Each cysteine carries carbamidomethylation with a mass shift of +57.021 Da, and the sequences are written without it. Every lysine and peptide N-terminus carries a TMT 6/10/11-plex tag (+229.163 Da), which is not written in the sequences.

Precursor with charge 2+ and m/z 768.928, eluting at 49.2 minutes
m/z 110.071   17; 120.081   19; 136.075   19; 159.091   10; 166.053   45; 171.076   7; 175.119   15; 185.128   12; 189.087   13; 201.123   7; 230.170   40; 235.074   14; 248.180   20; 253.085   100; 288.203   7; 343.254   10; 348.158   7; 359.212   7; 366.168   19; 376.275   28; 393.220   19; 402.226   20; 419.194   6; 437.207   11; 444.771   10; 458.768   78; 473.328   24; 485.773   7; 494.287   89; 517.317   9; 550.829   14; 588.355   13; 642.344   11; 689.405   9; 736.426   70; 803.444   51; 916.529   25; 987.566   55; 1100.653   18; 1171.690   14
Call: STVATNIAIALSM(+15.99)
Confidence in the match: almost certain
Also possible: none
Intensity explained: 48%
Bond coverage: 10 of 12
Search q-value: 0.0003
Protein: Iron-sulfur cluster carrier protein (DQK91_17290, A0A6P1ZEL3)
Position in protein: 52-64
Taxon: Oceanidesulfovibrio marinus
Neutral mass: 1535.841 Da
Peptide ends: one end was not made by the enzyme
Annotated peaks: 166.053 [y1], 253.085 [y2], 366.168 [y3], 437.207 [y4], 517.317 [b3], 588.355 [b4], 689.405 [b5], 803.444 [b6], 916.529 [b7], 987.566 [b8], 1100.653 [b9], 1171.690 [b10], 189.087 [y2-CH4SO], 235.074 [y2-H2O], 348.158 [y3-H2O], 419.194 [y4-H2O], 185.128 [int IA], 201.123 [int TV], 230.170 [whole tag]

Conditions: organism=Oceanidesulfovibrio marinus. The protease used was trypsin. Fragmentation was carried out by HCD, with Q Exactive Plus as the instrument.